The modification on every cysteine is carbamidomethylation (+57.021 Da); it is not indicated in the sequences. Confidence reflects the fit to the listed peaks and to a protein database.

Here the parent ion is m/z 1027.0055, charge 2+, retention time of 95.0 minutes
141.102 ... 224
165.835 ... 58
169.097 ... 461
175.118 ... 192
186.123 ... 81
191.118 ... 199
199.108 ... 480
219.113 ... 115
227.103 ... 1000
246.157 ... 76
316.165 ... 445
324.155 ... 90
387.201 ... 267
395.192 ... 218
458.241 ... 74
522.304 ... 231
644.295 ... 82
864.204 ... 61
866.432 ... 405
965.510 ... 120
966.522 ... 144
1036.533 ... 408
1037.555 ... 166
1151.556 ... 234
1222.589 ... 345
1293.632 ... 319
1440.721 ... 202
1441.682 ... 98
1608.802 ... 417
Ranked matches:
  FAPEPAFAADAVGTADLYAR 99%
Monoisotopic mass: 2051.9953 Da | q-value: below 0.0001 | Observed mass: 2051.996 Da | Order not shown by the fragments: F1-A2, P5-A6, G13-D16, L17-Y18
Identified fragments: [(141.102, "int AP-CO"), (169.097, "int AP"), (175.118, "y1"), (191.118, "a2"), (199.108, "int PE-CO"), (219.113, "b2"), (227.103, "int PE"), (246.157, "y2"), (316.165, "b3"), (324.155, "int PEP"), (387.201, "int PAFA"), (395.192, "int APEP"), (458.241, "int PAFAA"), (522.304, "y4"), (866.432, "y8"), (965.510, "y9"), (966.522, "y9 iso1"), (1036.533, "y10"), (1151.556, "y11"), (1222.589, "y12"), (1293.632, "y13"), (1440.721, "y14"), (1608.802, "y16")]

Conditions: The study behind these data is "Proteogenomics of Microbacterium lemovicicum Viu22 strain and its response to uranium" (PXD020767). The origin of the sample is Microbacterium sp. LEw-1055. The enzyme used for digestion was trypsin. The peptides were measured on Q Exactive HF.